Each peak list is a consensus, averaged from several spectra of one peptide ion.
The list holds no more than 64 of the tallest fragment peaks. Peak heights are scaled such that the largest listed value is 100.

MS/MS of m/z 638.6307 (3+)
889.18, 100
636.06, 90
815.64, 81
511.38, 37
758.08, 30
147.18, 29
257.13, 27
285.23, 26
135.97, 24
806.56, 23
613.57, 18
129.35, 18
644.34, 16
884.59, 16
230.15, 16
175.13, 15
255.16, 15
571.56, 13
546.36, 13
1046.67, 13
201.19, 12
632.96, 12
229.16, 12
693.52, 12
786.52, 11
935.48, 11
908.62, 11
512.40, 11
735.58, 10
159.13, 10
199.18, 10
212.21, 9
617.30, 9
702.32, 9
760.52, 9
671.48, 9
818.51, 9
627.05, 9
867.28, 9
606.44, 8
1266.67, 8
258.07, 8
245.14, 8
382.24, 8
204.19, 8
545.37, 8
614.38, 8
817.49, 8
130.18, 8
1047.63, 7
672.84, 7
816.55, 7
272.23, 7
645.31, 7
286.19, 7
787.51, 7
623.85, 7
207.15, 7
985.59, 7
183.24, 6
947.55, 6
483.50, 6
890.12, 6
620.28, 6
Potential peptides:
  HFDEDERTPFEPAAPR (confidence 0.99)
PTMs: none
Formula: C84H120N24O28
Bonds covered: 11 of 15
Order taken from the database: E4-D5, P9-E11, P12-A13
Peak annotations:
  175.13 y1+
  272.23 y2+
  511.38 y5+
  884.59 y8+
  985.59 y9+
  571.56 y10++
  636.06 y11++
  758.08 y13++
  815.64 y14++
  889.18 y15++
  285.23 b2+
  644.34 b5+
  702.32 b11++
  786.52 b13++
  255.16 y2-NH3+
  627.05 y11-H2O++
  806.56 y14-H2O++
  382.24 b3-H2O+
  257.13 a2+
  693.52 y12++ or b11-H2O++
  632.96 parent-H2O+++
  512.40 y5+ iso1
  645.31 b5+ iso1

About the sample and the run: The sample material stems from Zea mays. Ion dissociation was performed by HCD. Fragments were measured at unit resolution, so match them within 0.5 m/z.